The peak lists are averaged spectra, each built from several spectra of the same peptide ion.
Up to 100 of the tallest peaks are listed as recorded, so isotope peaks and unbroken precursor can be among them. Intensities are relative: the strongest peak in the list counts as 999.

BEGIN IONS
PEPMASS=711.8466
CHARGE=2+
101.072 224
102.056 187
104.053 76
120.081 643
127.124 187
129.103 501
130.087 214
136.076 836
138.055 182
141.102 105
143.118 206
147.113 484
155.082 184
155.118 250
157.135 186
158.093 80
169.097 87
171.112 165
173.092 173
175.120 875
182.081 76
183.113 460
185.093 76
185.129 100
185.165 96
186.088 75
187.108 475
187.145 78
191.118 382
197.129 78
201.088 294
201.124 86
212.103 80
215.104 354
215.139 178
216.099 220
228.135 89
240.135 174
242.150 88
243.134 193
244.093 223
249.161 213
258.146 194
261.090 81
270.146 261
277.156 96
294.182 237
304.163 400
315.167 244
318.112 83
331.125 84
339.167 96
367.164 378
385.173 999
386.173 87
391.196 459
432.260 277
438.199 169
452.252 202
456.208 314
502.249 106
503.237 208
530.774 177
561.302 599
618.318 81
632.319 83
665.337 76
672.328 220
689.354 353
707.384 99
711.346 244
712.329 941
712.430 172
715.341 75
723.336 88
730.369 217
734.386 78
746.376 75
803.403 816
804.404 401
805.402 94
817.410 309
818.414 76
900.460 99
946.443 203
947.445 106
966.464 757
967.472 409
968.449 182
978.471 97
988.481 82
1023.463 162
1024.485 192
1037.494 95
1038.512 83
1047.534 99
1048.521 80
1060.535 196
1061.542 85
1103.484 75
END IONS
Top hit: GLSQ(me)GSGVAFDNEK
Match probability: 0.99
Modifications: methylation on Q4 | Chemical formula: C60H95N17O23 | Monoisotopic mass: 1421.6787 Da | Species: Escherichia coli
Annotation:
| m/z | ion |
|---|---|
| 102.06 | E immonium |
| 120.08 | F immonium |
| 129.10 | y1-H2O |
| 130.09 | y1-NH3 |
| 143.12 | a2 |
| 147.11 | y1 |
| 171.11 | b2 |
| 240.14 | b3-H2O |
| 258.15 | b3 |
| 503.24 | y10-H2O++ |
| 723.34 | y6 |
| 900.46 | b10-H2O |
| 966.46 | y9 |
| 967.47 | y9 M+1 |
| 1023.46 | y10 |

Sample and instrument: Biological source: Escherichia coli. Fragmentation was done with HCD.